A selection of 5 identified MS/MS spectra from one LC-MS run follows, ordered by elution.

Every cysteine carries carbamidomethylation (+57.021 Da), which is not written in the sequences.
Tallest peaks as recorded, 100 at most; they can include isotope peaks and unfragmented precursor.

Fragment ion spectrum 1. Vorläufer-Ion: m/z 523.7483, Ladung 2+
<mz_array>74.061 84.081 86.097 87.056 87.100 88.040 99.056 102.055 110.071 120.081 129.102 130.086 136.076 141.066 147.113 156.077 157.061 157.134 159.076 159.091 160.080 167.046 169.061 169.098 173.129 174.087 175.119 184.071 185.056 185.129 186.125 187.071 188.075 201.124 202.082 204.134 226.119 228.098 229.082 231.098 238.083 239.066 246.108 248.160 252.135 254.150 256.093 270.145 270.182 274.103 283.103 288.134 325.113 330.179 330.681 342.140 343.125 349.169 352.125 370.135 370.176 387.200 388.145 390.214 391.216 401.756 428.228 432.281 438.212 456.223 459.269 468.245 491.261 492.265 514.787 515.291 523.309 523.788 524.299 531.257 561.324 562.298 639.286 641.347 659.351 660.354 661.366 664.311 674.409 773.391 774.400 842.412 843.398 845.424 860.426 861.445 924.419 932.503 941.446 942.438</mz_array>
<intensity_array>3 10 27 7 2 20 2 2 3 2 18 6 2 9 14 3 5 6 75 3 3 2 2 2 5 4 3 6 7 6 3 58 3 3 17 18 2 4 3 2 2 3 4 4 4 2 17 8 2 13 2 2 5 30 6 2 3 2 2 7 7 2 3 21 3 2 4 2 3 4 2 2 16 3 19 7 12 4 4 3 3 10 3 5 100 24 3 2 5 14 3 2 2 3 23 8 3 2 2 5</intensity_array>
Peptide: DASNPATWGK
Estimated probability: 0.99
Theoretical neutral mass: 1045.4829 Da
Share of listed intensity explained: 71%
Matched peaks: 147.11 [y1+], 204.13 [y2+], 390.21 [y3+], 491.26 [y4+], 562.30 [y5+], 659.35 [y6+], 330.18 [y6++], 773.39 [y7+], 387.20 [y7++], 860.43 [y8+], 187.07 [b2+], 274.10 [b3+], 388.15 [b4+], 129.10 [y1-H2O+], 130.09 [y1-NH3+], 186.13 [y2-H2O+], 641.35 [y6-H2O+], 842.41 [y8-H2O+], 843.40 [y8-NH3+], 169.06 [b2-H2O+], 256.09 [b3-H2O+], 370.14 [b4-H2O+], 88.04 [a1+], 159.08 [a2+], 246.11 [a3+], 169.10 [int(PA)], 174.09 [int(SN-CO)], 184.07 [int(SN-H2O)], 202.08 [int(SN)], 252.14 [int(PAT-H2O)], 270.15 [int(PAT)], 288.13 [int(TW)], 456.22 [int(PATW)], 74.06 [Imm-T], 84.08 [Imm-K-NH3], 87.06 [Imm-N], 159.09 [Imm-W], 160.08 [a2+ 13C], 188.08 [b2+ 13C], 330.68 [y6++ 13C], 391.22 [y3+ 13C], 492.27 [y4+ 13C], 660.35 [y6+ 13C], 774.40 [y7+ 13C]

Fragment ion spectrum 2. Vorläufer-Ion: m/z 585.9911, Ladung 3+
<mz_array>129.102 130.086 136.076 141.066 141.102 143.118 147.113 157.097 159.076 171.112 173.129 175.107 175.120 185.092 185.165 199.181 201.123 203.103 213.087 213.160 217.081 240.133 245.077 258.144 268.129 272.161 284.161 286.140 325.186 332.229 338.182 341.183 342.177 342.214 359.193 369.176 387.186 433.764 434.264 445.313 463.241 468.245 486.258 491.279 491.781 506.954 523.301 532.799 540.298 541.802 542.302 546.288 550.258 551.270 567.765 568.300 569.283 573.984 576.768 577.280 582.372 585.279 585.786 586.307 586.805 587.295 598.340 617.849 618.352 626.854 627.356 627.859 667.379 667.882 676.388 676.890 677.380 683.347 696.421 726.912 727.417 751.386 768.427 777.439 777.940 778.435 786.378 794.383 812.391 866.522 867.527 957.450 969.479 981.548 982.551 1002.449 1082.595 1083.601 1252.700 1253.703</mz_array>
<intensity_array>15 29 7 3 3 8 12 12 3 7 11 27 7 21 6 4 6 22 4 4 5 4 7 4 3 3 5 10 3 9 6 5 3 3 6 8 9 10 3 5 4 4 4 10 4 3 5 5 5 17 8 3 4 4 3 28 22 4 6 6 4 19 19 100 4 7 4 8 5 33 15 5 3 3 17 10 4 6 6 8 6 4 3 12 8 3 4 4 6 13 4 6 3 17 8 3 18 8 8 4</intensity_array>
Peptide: TTTTVGLTDGLNHIGKK
Estimated probability: 0.99
Theoretical neutral mass: 1754.9527 Da
Share of listed intensity explained: 58%
Matched peaks: 147.11 [y1+], 332.23 [y3+], 445.31 [y4+], 582.37 [y5+], 696.42 [y6+], 866.52 [y8+], 433.76 [y8++], 981.55 [y9+], 491.28 [y9++], 1082.60 [y10+], 541.80 [y10++], 598.34 [y11++], 1252.70 [y12+], 626.85 [y12++], 676.39 [y13++], 726.91 [y14++], 777.44 [y15++], 203.10 [b2+], 129.10 [y1-H2O+], 130.09 [y1-NH3+], 532.80 [y10-H2O++], 617.85 [y12-H2O++], 667.38 [y13-H2O++], 768.43 [y15-H2O++], 185.09 [b2-H2O+], 286.14 [b3-H2O+], 387.19 [b4-H2O+], 486.26 [b5-H2O+], 175.11 [a2+], 143.12 [int(GL-CO)], 157.10 [int(VG)], 171.11 [int(GL)], 173.13 [int(TV-CO)], 201.12 [int(TV)], 217.08 [int(TD)], 240.13 [int(TVG-H2O)], 258.14 [int(TVG)], 272.16 [int(GLT)], 359.19 [int(TTVG)], 434.26 [y8++ 13C], 491.78 [y9++ 13C], 542.30 [y10++ 13C], 618.35 [y12-H2O++ 13C], 627.36 [y12++ 13C], 627.86 [y12++ 13C2], 667.88 [y13-H2O++ 13C], 676.89 [y13++ 13C], 727.42 [y14++ 13C], 777.94 [y15++ 13C], 778.44 [y15++ 13C2], 867.53 [y8+ 13C], 982.55 [y9+ 13C], 1083.60 [y10+ 13C], 1253.70 [y12+ 13C]

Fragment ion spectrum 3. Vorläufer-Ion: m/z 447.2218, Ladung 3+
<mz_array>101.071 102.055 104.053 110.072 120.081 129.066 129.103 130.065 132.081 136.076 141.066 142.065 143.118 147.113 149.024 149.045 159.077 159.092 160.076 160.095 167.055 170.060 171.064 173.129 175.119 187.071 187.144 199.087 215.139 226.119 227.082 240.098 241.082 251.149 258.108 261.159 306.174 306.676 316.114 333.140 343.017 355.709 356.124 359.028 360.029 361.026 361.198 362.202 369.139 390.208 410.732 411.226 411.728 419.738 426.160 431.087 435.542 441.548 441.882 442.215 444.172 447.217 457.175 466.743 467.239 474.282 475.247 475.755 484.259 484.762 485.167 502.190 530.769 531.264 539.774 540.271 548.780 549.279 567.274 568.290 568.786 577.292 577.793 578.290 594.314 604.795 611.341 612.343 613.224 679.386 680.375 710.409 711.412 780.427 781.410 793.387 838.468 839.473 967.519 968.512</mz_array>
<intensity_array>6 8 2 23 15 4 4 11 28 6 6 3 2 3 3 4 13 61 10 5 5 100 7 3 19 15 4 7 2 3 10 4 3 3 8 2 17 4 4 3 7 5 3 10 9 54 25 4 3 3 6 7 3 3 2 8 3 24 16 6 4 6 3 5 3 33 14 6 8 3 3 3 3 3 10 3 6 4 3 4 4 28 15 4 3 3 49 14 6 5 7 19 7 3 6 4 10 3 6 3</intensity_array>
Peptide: WGEEQVHLWR
Estimated probability: 0.99
Theoretical neutral mass: 1338.6469 Da
Share of listed intensity explained: 55%
Matched peaks: 175.12 [y1+], 361.20 [y2+], 474.28 [y3+], 611.34 [y4+], 306.17 [y4++], 710.41 [y5+], 355.71 [y5++], 838.47 [y6+], 419.74 [y6++], 967.52 [y7+], 484.26 [y7++], 548.78 [y8++], 577.29 [y9++], 502.19 [b4+], 594.31 [y4-NH3+], 411.23 [y6-NH3++], 539.77 [y8-H2O++], 568.29 [y9-H2O++], 613.22 [b5-NH3+], 441.55 [prec-NH3+++], 159.08 [int(GE-CO)], 187.07 [int(GE)], 240.10 [int(EQ-H2O)], 251.15 [int(HL)], 258.11 [int(EQ)], 316.11 [int(GEE)], 444.17 [int(GEEQ)], 101.07 [Imm-Q], 102.06 [Imm-E], 110.07 [Imm-H], 159.09 [Imm-W], 160.10 [Imm-W 13C], 306.68 [y4++ 13C], 362.20 [y2+ 13C], 411.73 [y6-NH3++ 13C], 441.88 [prec-NH3+++ 13C], 442.22 [prec-NH3+++ 13C2], 484.76 [y7++ 13C], 540.27 [y8-H2O++ 13C], 549.28 [y8++ 13C], 568.79 [y9-H2O++ 13C], 577.79 [y9++ 13C], 578.29 [y9++ 13C2], 612.34 [y4+ 13C], 711.41 [y5+ 13C], 839.47 [y6+ 13C]

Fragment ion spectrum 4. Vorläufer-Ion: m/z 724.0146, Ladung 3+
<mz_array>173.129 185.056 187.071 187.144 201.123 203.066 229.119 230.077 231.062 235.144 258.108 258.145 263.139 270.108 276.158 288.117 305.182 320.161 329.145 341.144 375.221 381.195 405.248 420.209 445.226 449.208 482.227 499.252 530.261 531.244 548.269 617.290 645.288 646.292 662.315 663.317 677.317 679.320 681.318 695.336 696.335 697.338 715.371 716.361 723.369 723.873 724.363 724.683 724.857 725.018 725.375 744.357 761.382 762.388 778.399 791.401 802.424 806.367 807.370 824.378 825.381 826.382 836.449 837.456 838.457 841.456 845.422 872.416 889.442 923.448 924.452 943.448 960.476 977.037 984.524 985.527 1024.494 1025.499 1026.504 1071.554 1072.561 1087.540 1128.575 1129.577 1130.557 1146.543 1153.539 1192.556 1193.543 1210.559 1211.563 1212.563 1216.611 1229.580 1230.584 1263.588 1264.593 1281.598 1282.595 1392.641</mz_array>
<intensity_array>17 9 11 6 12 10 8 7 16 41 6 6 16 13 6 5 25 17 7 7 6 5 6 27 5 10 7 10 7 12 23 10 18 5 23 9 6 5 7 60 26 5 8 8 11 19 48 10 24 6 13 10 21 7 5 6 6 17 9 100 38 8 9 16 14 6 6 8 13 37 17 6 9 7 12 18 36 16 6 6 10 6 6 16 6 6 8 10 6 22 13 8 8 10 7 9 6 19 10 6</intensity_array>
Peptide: VYGLDNVQAGETVEFQDGTK
Estimated probability: 0.99
Theoretical neutral mass: 2169.0226 Da
Share of listed intensity explained: 66%
Matched peaks: 305.18 [y3+], 420.21 [y4+], 695.34 [y6+], 824.38 [y7+], 923.45 [y8+], 1024.49 [y9+], 1153.54 [y10+], 1210.56 [y11+], 1281.60 [y12+], 263.14 [b2+], 320.16 [b3+], 548.27 [b5+], 662.32 [b6+], 761.38 [b7+], 889.44 [b8+], 960.48 [b9+], 1146.54 [b11+], 531.24 [y5-NH3+], 806.37 [y7-H2O+], 1192.56 [y11-H2O+], 1263.59 [y12-H2O+], 530.26 [b5-H2O+], 645.29 [b6-NH3+], 744.36 [b7-NH3+], 872.42 [b8-NH3+], 943.45 [b9-NH3+], 1229.58 [b12-H2O+], 235.14 [a2+], 173.13 [int(TV-CO)], 187.07 [int(GE)], 201.12 [int(TV)], 229.12 [int(LD)], 230.08 [int(DN)], 258.11 [int(AGE)], 270.11 [int(GET-H2O)], 288.12 [int(GET)], 329.15 [int(DNV)], 646.29 [b6-NH3+ 13C], 663.32 [b6+ 13C], 696.34 [y6+ 13C], 697.34 [y6+ 13C2], 762.39 [b7+ 13C], 807.37 [y7-H2O+ 13C], 825.38 [y7+ 13C], 826.38 [y7+ 13C2], 924.45 [y8+ 13C], 1025.50 [y9+ 13C], 1026.50 [y9+ 13C2], 1211.56 [y11+ 13C], 1212.56 [y11+ 13C2], 1230.58 [b12-H2O+ 13C], 1264.59 [y12-H2O+ 13C], 1282.60 [y12+ 13C]

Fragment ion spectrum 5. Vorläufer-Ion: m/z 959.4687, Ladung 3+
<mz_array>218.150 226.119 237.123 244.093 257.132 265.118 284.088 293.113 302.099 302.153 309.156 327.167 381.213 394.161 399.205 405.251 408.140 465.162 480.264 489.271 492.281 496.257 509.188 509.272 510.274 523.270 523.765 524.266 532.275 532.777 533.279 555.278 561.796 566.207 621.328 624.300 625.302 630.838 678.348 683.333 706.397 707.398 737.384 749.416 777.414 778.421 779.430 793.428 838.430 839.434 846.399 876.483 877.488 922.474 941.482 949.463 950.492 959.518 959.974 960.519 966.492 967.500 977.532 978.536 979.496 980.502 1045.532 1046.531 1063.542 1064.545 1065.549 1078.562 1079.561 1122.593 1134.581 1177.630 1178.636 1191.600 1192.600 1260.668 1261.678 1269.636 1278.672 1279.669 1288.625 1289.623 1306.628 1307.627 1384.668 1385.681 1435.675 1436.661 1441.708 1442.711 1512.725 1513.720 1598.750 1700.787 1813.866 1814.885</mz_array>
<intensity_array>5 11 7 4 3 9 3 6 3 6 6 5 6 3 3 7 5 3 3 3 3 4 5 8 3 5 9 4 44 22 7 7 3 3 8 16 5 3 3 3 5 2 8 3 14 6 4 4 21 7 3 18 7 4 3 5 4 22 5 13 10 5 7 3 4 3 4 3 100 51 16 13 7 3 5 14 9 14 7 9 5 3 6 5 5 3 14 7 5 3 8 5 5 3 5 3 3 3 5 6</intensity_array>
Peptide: IGMPPPLSEGVVTYEDGAPQTIDQYAK
Estimated probability: 0.99
Theoretical neutral mass: 2875.3950 Da
Share of listed intensity explained: 78%
Matched peaks: 218.15 [y2+], 381.21 [y3+], 509.27 [y4+], 624.30 [y5+], 737.38 [y6+], 838.43 [y7+], 966.49 [y8+], 1063.54 [y9+], 532.28 [y9++], 1134.58 [y10+], 1191.60 [y11+], 1306.63 [y12+], 1435.68 [y13+], 949.46 [y17++], 302.15 [b3+], 399.21 [b4+], 496.26 [b5+], 706.40 [b7+], 793.43 [b8+], 922.47 [b9+], 979.50 [b10+], 1078.56 [b11+], 1177.63 [b12+], 1278.67 [b13+], 1813.87 [b18+], 1045.53 [y9-H2O+], 523.27 [y9-H2O++], 523.77 [y9-NH3++], 1288.63 [y12-H2O+], 1260.67 [b13-H2O+], 226.12 [int(PQ)], 237.12 [int(TY-CO)], 244.09 [int(DQ)], 265.12 [int(TY)], 284.09 [int(EDG-H2O)], 293.11 [int(YE)], 302.10 [int(EDG)], 309.16 [int(PQT-H2O)], 327.17 [int(PQT)], 394.16 [int(TYE)], 405.25 [int(PPPL)], 408.14 [int(YED)], 465.16 [int(YEDG)], 492.28 [int(PPPLS)], 509.19 [int(TYED)], 555.28 [int(PQTID)], 621.33 [int(PPPLSE)], 683.33 [int(PQTIDQ)], 510.27 [y4+ 13C], 524.27 [y9-NH3++ 13C], 532.78 [y9++ 13C], 533.28 [y9++ 13C2], 625.30 [y5+ 13C], 707.40 [b7+ 13C], 839.43 [y7+ 13C], 967.50 [y8+ 13C], 980.50 [b10+ 13C], 1046.53 [y9-H2O+ 13C], 1064.55 [y9+ 13C], 1065.55 [y9+ 13C2], 1079.56 [b11+ 13C], 1178.64 [b12+ 13C], 1192.60 [y11+ 13C], 1261.68 [b13-H2O+ 13C], 1279.67 [b13+ 13C], 1289.62 [y12-H2O+ 13C], 1307.63 [y12+ 13C]

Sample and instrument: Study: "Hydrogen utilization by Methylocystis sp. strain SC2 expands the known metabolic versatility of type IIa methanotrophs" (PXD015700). The sample material stems from Methylocystis hydrogenophila. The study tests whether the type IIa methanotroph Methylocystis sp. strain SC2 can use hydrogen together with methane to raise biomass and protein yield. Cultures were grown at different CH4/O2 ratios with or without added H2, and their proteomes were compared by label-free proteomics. Recorded for this sample: strain: SC2; material: cells. The proteins were cleaved with trypsin. Acquisition instrument: Q Exactive.